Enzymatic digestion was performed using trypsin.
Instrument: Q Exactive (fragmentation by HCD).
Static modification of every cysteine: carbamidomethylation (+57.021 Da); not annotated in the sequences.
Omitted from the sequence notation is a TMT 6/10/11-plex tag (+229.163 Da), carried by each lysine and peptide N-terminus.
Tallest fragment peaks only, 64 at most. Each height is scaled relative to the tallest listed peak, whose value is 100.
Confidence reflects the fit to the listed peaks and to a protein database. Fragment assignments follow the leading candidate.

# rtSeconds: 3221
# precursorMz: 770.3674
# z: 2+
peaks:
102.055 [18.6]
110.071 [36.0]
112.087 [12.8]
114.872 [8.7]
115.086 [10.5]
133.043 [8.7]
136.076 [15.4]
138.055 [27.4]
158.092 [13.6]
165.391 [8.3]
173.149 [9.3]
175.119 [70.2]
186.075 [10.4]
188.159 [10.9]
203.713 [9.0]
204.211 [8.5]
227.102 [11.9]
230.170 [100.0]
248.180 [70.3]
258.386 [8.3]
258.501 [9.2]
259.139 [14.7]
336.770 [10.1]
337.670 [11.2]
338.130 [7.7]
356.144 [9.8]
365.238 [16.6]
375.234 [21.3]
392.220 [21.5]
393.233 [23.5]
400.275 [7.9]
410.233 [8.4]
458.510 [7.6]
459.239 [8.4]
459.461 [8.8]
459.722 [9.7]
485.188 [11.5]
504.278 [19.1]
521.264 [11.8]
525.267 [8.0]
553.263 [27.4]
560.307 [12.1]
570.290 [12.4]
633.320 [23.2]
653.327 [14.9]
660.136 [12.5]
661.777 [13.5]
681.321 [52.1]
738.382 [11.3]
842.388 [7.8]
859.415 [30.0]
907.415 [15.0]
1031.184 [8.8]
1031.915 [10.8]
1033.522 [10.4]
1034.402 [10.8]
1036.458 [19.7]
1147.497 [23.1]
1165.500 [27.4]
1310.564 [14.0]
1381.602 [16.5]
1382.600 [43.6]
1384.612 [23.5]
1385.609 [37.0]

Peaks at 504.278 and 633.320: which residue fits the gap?
The separation is 129.042, consistent with glutamate (E) at residue mass 129.043.

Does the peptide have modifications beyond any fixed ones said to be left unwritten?
Modifications to report: none.

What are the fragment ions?
102.055: immonium E
112.087: immonium R-NH3
133.043: immonium C(cam)
136.076: immonium Y
158.092: y1-NH3
175.119: y1
230.170: intact tag
259.139: y2-NH3
356.144: int(PEE)
365.238: a1
375.234: y3
393.233: b1
485.188: int(PEEE)
504.278: y4
525.267: a2
553.263: b2
633.320: y5
653.327: a3
681.321: b3
842.388: y7-NH3
859.415: y7
907.415: b5
1036.458: b6
1147.497: y9
1165.500: b7

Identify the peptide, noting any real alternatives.
YCQPEEEVTR
Confidence: 0.99